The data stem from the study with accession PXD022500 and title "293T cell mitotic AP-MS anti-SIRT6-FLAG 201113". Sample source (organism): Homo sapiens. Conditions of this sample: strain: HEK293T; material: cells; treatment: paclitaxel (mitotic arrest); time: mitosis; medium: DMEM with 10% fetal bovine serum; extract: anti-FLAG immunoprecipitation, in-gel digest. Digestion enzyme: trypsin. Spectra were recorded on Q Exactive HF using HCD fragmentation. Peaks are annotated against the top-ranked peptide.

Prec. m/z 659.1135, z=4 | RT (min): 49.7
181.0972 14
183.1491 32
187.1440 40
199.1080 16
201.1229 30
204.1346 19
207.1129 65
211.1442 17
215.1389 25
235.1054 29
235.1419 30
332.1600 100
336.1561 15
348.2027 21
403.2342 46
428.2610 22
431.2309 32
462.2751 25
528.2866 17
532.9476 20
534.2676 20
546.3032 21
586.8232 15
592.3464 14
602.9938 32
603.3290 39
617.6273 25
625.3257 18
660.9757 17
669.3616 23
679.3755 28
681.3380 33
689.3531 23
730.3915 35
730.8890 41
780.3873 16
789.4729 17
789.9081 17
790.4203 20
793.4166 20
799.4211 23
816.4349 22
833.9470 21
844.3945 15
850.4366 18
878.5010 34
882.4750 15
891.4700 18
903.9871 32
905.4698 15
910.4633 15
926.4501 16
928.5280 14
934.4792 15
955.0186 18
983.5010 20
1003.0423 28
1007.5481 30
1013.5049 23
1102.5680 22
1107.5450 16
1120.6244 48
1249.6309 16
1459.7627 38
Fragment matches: none made
Shortlist: no confident match